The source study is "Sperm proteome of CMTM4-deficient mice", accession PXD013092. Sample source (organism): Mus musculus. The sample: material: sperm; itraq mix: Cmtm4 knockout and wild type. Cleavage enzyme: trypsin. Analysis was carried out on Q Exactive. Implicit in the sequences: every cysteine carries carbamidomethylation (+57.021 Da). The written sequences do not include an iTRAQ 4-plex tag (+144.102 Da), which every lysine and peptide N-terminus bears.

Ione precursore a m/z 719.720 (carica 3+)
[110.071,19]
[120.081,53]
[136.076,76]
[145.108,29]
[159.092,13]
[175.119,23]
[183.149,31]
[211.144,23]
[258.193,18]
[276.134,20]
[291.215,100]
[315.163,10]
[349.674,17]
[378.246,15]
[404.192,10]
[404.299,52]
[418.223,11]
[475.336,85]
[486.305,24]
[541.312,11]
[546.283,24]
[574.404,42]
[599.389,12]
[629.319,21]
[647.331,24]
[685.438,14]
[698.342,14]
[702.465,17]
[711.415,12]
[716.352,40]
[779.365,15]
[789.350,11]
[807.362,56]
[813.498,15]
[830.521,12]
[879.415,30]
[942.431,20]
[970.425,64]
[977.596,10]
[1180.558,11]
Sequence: LCQTCYPLFQQVAIK (99%)
PTMs: only the fixed ones | Theoretical neutral mass: 2156.1366 Da | Share of listed intensity explained: 78% | Bond coverage: 13 of 14 | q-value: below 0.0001 | From protein: Osteopetrosis-associated transmembrane protein 1 (Ostm1, Q8BGT0) | Residues: 115-129 | Residues the ladder does not order: P7-L8
Ions assigned: [(291.22, "y1"), (404.30, "y2"), (475.34, "y3"), (574.40, "y4"), (702.47, "y5"), (830.52, "y6"), (977.60, "y7"), (258.19, "b1"), (418.22, "b2"), (546.28, "b3"), (647.33, "b4"), (807.36, "b5"), (970.43, "b6"), (1180.56, "b8"), (685.44, "y5-NH3"), (813.50, "y6-NH3"), (629.32, "b4-H2O"), (789.35, "b5-H2O"), (779.37, "a5"), (942.43, "a6"), (183.15, "PL-CO internal"), (211.14, "PL internal"), (276.13, "FQ internal"), (404.19, "FQQ internal"), (120.08, "Imm-F"), (136.08, "Imm-Y"), (145.11, "intact tag")]